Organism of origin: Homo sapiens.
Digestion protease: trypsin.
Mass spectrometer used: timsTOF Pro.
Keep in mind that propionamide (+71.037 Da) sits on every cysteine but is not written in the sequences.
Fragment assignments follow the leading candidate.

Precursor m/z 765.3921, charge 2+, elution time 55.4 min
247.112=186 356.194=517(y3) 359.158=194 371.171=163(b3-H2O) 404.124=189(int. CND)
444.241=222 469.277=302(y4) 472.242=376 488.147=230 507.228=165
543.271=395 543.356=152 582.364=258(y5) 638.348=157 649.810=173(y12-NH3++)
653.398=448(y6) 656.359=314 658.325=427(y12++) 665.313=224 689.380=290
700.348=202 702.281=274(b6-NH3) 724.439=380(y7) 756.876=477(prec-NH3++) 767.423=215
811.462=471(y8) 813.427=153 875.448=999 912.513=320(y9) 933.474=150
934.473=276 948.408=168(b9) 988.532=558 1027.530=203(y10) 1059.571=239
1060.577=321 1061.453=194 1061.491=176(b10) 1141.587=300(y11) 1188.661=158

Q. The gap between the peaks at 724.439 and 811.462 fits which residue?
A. With a residue mass of 87.032, serine (S) matches the gap of 87.023.

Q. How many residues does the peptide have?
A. A total of 14 residues.

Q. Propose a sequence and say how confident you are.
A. LTCNDTSAALLISH
Match probability: 99%

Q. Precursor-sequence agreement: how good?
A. Theoretical m/z 765.3850; mass error +9.2 ppm.

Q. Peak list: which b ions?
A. b9 and b10.